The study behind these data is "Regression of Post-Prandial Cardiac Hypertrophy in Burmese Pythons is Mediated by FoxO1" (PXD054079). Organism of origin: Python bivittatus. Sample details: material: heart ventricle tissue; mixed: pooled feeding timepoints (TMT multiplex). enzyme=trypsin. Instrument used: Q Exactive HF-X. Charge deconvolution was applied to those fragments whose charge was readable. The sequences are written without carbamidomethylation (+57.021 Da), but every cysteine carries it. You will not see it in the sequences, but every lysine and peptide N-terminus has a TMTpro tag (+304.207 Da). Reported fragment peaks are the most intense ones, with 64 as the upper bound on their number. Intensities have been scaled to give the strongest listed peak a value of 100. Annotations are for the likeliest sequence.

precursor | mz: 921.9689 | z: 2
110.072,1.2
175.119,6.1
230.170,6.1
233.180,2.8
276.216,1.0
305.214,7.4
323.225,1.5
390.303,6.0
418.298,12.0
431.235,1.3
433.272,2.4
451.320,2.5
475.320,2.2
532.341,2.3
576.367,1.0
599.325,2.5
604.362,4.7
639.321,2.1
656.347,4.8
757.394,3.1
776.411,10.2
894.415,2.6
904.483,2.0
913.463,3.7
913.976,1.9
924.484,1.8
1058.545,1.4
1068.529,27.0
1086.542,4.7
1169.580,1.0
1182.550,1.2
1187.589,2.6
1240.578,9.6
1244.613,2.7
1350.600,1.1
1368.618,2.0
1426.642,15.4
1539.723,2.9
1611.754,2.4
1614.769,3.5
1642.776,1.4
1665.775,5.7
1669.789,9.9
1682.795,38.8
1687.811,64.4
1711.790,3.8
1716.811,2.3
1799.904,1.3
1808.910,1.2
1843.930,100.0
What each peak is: 175.119 y1 | 431.235 y4 | 599.325 y6 | 656.347 y7 | 757.394 y8 | 1182.550 y11 | 1368.618 y13 | 418.298 b1 | 475.320 b2 | 604.362 b3 | 776.411 b5 | 1086.542 b7 | 1187.589 b8 | 1244.613 b9 | 639.321 y7-NH3 | 1350.600 y13-H2O | 1068.529 b7-H2O | 1169.580 b8-H2O | 390.303 a1 | 576.367 a3 | 1058.545 a7 | 913.463 prec-NH3++ | 305.214 tag ion
Best match: LGEGDFYTGPAGQAR (0.99)
Chemical formula: C75[13C]7H124N20[15N]2O26
Monoisotopic mass: 1841.9233 Da
Error: -0.0 ppm
Protein: Lipoma-preferred partner homolog (LOC112541247, A0A9F5IQ55)
Position in protein: 84-98
Species: Python bivittatus
Measured neutral mass: 1841.923 Da